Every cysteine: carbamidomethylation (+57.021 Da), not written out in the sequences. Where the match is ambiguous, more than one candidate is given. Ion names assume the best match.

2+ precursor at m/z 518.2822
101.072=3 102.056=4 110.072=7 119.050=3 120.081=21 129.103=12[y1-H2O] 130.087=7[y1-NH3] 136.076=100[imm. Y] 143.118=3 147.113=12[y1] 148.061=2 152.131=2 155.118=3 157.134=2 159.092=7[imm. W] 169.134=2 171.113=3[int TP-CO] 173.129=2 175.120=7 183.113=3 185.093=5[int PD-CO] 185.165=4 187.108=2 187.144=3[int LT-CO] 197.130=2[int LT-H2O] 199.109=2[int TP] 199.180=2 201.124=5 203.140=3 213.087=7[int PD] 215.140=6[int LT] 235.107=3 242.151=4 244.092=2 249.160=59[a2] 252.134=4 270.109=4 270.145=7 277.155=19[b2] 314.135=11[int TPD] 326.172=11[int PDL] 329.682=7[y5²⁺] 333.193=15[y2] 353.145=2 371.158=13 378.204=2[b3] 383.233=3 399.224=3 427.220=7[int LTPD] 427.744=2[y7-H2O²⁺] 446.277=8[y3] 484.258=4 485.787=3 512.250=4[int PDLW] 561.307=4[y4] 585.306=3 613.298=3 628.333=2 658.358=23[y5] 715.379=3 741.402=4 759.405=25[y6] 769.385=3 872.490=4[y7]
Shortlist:
1. YLTPDLWK, probability 99%
PTMs: none | Elemental formula: C51H74N10O13 | Monoisotopic mass: 1034.5437 Da | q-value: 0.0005 | From protein: Small ribosomal subunit protein uS5 (RPS2, P15880) | Position in protein: 250-257 | Taxon: Homo sapiens | Order not shown by the fragments: none

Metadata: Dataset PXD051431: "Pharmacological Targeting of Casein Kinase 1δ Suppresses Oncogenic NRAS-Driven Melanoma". The material is from Homo sapiens. Conditions of this sample: strain: SK-MEL-103; material: cells; treatment: bait: FLAG-S-NRAS Q61R; extract: tandem affinity purification (anti-FLAG then S-protein). Proteins were digested with trypsin. Spectra were acquired by HCD fragmentation; the instrument was Q Exactive.